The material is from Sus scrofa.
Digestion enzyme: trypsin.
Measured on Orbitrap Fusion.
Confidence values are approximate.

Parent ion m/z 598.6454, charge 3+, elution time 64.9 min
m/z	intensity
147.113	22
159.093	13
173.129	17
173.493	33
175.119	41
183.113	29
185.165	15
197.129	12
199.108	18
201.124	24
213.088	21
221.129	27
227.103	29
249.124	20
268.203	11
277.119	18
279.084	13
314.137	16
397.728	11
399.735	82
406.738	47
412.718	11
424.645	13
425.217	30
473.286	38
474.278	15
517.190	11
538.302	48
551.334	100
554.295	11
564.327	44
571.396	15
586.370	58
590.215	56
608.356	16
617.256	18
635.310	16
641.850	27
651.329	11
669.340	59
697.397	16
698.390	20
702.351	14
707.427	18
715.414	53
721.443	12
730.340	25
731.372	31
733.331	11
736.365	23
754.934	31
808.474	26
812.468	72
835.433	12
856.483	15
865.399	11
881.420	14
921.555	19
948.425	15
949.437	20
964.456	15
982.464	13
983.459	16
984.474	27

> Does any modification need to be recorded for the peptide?
No, nothing to report.

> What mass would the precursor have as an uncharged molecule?
Multiplying (m/z − 1.00728) by 3 gives a neutral mass of 1792.914 Da.

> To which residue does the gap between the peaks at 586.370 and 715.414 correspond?
Gap: 129.044 | Match: glutamate (E) | Residue mass: 129.043

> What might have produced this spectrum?
  TSVHIMPDTPEINLAR, 99%

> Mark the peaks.
812.468,y7
669.340,b6
586.370,y5
715.414,y6
538.302,b5
406.738,y7²⁺
175.119,y1
473.286,y4
425.217,b4
698.390,y6-NH3
697.397,y6-H2O
314.137,int(PDT)
964.456,b9-H2O
881.420,b8
982.464,b9
651.329,b6-H2O
554.295,y10-H2O²⁺
397.728,y7-H2O²⁺

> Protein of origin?
Nebulin isoform 3 (A0A481BBQ7), residues 3918 to 3933 (not unique: other genes encoding it, 66).

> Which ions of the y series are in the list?
y1, y4, y5, y6 and y7.

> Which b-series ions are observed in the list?
b4, b5, b6, b8 and b9.